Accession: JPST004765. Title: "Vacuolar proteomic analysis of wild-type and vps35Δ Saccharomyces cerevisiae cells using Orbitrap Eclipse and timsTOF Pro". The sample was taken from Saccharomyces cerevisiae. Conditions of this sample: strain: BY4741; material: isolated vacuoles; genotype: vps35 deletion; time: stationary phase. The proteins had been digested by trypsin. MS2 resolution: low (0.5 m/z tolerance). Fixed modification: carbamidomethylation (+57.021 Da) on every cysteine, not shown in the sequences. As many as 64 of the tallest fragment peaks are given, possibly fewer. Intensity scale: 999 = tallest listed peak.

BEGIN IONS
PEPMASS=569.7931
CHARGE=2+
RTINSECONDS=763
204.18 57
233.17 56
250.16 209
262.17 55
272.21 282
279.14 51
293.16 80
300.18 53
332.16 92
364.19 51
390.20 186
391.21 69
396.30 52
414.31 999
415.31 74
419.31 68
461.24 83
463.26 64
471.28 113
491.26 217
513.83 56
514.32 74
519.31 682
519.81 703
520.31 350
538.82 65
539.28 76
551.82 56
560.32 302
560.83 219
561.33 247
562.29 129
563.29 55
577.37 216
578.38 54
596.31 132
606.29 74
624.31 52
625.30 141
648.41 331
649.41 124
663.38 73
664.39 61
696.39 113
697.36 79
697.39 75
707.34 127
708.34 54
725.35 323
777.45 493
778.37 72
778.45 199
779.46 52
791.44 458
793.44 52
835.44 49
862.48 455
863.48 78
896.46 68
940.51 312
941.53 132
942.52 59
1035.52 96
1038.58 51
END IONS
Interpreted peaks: 204.18 is y_2 +GK | 414.31 is y_4 +PI | 577.37 is y_5 +Y | 648.41 is y_6 +A | 777.45 is y_7 +E | 940.51 is y_8 +Y | 519.31 is y_9²⁺ +P | 491.26 is b_4 | 562.29 is b_5 +A | 725.35 is b_6 +Y | 300.18 is y_3-NH3 | 396.30 is y_4-H2O | 707.34 is b_6-H2O | 463.26 is a_4 | 560.83 is prec-H2O²⁺ | 415.31 is y_4 iso1 | 563.29 is b_5 iso1 | 578.38 is y_5 iso1 | 649.41 is y_6 iso1 | 708.34 is b_6-H2O iso1 | 778.37 is y_7 iso1 | 941.53 is y_8 iso1
Top candidate: TPYEAYPIGK
Assignment confidence: confident
Mods: none
Elemental formula: C54H79N11O16
Share of listed intensity explained: 46%
Backbone bonds with an ion: 7 of 9
Source protein: Axial budding pattern protein 2 (AXL2, P38928)
Residues: 23-32
Residues whose order the peaks leave open: P7-I8, G9-K10